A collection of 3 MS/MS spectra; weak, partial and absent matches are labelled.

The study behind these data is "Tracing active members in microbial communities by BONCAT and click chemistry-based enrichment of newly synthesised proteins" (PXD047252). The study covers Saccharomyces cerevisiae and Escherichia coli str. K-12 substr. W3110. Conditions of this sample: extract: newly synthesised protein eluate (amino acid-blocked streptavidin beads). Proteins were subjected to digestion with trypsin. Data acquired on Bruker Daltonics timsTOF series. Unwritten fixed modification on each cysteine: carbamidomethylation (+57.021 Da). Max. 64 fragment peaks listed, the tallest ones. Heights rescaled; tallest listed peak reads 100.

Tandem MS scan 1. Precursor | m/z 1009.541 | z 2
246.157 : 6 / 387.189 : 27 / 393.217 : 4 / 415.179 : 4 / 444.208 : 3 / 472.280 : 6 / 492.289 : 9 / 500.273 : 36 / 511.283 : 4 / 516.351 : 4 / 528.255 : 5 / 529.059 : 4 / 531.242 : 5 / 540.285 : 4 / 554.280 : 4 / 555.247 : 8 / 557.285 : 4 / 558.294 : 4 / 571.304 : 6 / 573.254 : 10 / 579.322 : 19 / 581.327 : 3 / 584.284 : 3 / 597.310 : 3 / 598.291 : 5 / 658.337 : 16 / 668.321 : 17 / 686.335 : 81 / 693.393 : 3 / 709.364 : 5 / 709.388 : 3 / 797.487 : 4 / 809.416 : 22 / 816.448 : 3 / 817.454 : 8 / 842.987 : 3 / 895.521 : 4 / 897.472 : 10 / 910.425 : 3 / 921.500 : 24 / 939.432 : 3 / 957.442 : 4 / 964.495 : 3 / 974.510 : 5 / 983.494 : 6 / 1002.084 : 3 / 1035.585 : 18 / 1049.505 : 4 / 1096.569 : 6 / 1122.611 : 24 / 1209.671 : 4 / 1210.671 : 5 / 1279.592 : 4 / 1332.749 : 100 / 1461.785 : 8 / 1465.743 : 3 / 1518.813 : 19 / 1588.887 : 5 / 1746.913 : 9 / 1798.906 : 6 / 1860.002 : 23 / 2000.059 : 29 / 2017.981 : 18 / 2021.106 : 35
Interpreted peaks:
y12 1332.749
b7 686.335
b5 500.273
b4 387.189
y17-H2O(2+) 921.500
y10 1122.611
y17 1860.002
y7 809.416
y14 1518.813
y5 579.322
y9 1035.585
b7-H2O 668.321
a7 658.337
y4 492.289
y16 1746.913
y13 1461.785
b10 983.494
y2 246.157
b11 1096.569
b12+i 1210.671
b6 557.285
b12 1209.671
internal DLGE 415.179
y15(2+) 816.448
Peptide call: SALDLGEPLSLITESVFAR
Estimated probability: 99%
Bond coverage: 13 of 18
Specificity: one end was not made by the enzyme
Residues whose order the peaks leave open: S1-A2, P8-L9, T13-E14, V16-F17, A18-R19

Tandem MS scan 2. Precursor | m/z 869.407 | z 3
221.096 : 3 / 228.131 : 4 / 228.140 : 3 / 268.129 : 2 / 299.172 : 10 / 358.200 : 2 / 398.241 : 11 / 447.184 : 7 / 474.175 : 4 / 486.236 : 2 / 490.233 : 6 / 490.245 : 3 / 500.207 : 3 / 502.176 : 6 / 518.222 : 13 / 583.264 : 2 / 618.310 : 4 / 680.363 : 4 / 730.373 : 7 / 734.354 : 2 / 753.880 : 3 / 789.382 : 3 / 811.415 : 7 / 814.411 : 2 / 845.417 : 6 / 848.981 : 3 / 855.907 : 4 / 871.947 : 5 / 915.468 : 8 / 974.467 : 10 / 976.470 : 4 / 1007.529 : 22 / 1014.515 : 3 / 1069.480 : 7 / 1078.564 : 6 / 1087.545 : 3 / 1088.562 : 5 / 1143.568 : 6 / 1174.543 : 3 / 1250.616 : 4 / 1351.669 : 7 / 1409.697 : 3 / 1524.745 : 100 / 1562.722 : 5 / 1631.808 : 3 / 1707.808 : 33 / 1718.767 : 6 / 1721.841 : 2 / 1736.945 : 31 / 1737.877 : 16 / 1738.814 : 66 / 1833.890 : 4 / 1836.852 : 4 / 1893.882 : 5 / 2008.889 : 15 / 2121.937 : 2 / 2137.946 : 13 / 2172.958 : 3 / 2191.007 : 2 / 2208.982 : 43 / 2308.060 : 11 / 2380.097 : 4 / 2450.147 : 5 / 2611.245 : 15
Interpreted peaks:
y21 2208.982
y16 1707.808
y19 2008.889
y20 2137.946
y22 2308.060
b4 398.241
y10 974.467
b3 299.172
y20(2+) 1069.480
y13 1351.669
y16-H2O(2+) 845.417
y24 2450.147
y18 1893.882
y17 1836.852
y12 1250.616
b2 228.131
y11 1087.545
internal PCVTYI 734.354
y21-H2O 2191.007
Peptide call: [Carbamyl]-IAAVAEDGEPCVTYIGADGAGHYVK
Estimated probability: 75%

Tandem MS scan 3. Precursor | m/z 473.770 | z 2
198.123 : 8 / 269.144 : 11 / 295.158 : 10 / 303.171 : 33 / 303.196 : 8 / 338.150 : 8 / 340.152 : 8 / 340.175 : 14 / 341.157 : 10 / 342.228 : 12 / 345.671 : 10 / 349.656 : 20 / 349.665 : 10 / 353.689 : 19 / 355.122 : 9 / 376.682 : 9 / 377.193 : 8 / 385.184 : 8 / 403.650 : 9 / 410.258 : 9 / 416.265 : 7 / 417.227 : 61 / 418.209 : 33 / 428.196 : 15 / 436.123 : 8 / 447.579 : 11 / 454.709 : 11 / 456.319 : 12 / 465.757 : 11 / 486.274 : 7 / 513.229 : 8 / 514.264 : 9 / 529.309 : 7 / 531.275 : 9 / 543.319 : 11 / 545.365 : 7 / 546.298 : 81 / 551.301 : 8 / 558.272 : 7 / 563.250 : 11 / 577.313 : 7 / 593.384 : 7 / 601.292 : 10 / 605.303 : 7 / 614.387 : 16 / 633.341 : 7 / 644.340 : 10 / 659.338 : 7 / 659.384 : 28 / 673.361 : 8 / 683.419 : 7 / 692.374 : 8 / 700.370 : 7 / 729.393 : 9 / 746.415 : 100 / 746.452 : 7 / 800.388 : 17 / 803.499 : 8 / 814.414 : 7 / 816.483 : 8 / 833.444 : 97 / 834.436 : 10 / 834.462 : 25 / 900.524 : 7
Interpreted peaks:
y6 746.415
y7 833.444
y4 546.298
y7(2+) 417.227
y3 418.209
y5 659.384
y6-NH3 729.393
Peptide call: ISSLKDQR
Estimated probability: 99%
Bond coverage: 5 of 7
Specificity: one end was not made by the enzyme
Residues whose order the peaks leave open: D6-R8